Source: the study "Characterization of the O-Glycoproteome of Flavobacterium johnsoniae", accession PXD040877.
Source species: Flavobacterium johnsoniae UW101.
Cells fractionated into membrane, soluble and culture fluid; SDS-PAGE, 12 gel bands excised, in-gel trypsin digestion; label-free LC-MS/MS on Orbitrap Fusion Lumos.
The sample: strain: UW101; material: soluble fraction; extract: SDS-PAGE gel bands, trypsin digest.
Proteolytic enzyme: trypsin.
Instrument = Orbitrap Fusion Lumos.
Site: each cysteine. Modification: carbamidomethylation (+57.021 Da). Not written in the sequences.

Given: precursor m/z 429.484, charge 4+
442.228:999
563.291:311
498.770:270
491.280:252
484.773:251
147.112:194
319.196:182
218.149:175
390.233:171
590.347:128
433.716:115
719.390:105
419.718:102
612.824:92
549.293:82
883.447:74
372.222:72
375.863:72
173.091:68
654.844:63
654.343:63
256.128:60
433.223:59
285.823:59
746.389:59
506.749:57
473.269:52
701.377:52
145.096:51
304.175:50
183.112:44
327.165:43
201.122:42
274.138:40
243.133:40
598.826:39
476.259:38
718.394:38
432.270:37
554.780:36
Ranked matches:
1) RFKENAHIEVTATAK - very strong
Modified residues: none; Chemical formula: C75H123N23O23; Calculated monoisotopic mass: 1713.9162 Da; Bond coverage: 11 of 14; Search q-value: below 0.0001; Source protein: Protein translocase subunit SecA (secA, A5F9W6); Location: 122-136; Taxon: Flavobacterium johnsoniae; Measured neutral mass: 1713.907 Da; Order taken from the database: R1-F2, E4-A6
Labelled peaks: 147.11 [y1 +K], 218.15 [y2 +A], 319.20 [y3 +T], 390.23 [y4 +A], 491.28 [y5 +T], 590.35 [y6 +V], 719.39 [y7 +E], 304.18 [b2 +RF], 432.27 [b3 +K], 746.39 [b6 +ENA], 883.45 [b7 +H], 442.23 [b7 2+], 498.77 [b8 2+ +I], 563.29 [b9 2+ +E], 375.86 [b9 3+], 612.82 [b10 2+ +V], 201.12 [y2-NH3], 372.22 [y4-H2O], 473.27 [y5-H2O], 701.38 [y7-H2O], 476.26 [y9-H2O 2+], 433.22 [b7-H2O 2+], 433.72 [b7-NH3 2+], 554.78 [b9-NH3 2+], 654.34 [b11-H2O 2+], 718.39 [a6], 145.10 [internal TA-CO], 173.09 [internal TA], 243.13 [internal IE], 256.13 [internal TAT-H2O], 274.14 [internal TAT], 654.84 [b11-H2O 2+ 13C]